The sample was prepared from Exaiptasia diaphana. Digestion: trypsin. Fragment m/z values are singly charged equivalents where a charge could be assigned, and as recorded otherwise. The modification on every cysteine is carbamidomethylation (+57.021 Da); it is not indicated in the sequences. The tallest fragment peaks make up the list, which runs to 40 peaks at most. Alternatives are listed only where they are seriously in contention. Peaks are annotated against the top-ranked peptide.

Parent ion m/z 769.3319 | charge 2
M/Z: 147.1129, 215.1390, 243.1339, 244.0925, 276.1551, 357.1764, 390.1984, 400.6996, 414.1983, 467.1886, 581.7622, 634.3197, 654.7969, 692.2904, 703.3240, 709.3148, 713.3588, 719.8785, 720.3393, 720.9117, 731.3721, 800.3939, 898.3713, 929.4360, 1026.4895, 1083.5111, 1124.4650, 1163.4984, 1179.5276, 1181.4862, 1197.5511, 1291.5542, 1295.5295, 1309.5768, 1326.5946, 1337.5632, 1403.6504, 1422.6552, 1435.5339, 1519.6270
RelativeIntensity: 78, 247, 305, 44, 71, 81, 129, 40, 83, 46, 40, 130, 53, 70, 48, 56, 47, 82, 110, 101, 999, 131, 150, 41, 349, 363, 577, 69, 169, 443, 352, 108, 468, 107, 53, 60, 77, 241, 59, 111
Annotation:
y1 +K	147.1129
y2 +E	276.1551
y3 +N	390.1984
y5 +PF	634.3197
y6 +P	731.3721
y7 +S[+79.9663]	898.3713
y9 +PE	1124.4650
y10 +G	1181.4862
y11 +N	1295.5295
b2 +IE	243.1339
b3 +N	357.1764
b4 +G	414.1983
y6-H2O	713.3588
y7-H3PO4	800.3939
y7-H3PO4++	400.6996
y8-H3PO4	929.4360
y9-H3PO4	1026.4895
y10-H3PO4	1083.5111
y11-H3PO4	1197.5511
y12-H3PO4	1326.5946
b7-H3PO4	709.3148
a2	215.1390
p-H3PO4++	720.3393
int. EN	244.0925
Shortlist:
1. IENGPES[+79.9663]PPFNEK, 99%
Formula: C64H97N16O26P | Theoretical neutral mass: 1536.6498 Da | Mass error: -0.3 ppm | Explained intensity: 79% | Backbone bonds with an ion: 9 of 12 | Protein match: Groucho/TLE N-terminal Q-rich domain-containing protein (A0A913Y7V6)